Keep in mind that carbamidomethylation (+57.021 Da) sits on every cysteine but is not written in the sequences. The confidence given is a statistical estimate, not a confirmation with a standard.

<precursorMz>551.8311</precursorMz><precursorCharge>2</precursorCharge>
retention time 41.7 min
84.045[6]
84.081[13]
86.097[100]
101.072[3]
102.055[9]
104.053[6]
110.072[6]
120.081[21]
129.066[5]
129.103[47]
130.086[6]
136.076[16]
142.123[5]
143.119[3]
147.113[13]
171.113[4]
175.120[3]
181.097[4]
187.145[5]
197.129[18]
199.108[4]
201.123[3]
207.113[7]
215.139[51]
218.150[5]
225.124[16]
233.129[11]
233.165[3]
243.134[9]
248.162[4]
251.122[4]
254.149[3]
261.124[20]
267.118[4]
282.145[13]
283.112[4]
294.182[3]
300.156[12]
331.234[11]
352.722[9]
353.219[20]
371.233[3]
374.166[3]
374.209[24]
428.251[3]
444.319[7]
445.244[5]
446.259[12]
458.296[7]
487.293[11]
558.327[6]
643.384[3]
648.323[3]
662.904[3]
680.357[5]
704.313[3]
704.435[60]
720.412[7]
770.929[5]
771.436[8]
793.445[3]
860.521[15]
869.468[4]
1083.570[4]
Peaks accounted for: 84.05 (imm E-H2O); 84.08 (imm K-NH3); 86.10 (imm L/I); 102.06 (a(1)); 129.10 (y(1)-H2O); 130.09 (y(1)-NH3); 136.08 (imm Y); 143.12 (internal-IG-CO); 147.11 (y(1)); 171.11 (internal-IG); 197.13 (internal-VP); 201.12 (y(2)-NH3); 215.14 (a(2)); 218.15 (y(2)); 225.12 (b(2)-H2O); 233.13 (internal-PY-CO); 243.13 (b(2)); 254.15 (internal-GVP); 261.12 (internal-PY); 282.15 (b(3)-H2O); 300.16 (b(3)); 331.23 (y(3)); 352.72 (y(6)²⁺); 374.21 (internal-PYI); 444.32 (y(4)); 487.29 (internal-PYIL); 558.33 (internal-PYILA); 704.44 (y(6)); 860.52 (y(8))
Rank 1: EIGVPYILAK
Chance of being right: 0.99
Calculated mass: 1101.6434 Da; Mass error: +3.9 ppm; Protein: TrkA N-terminal domain protein (ANACAC_00238, B0M9L1); Residues: 117-126; Species: Anaerostipes caccae; Precursor neutral mass: 1101.648 Da; Order not shown by the fragments: E1-I2, P5-Y6

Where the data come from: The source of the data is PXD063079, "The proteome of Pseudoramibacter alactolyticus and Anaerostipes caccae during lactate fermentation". Species in the dataset: Anaerostipes caccae and Pseudoramibacter alactolyticus. The sample: material: cells; time: mid-exponential phase. Digestion of the proteins employed trypsin. Which instrument and fragmentation? Q Exactive and HCD.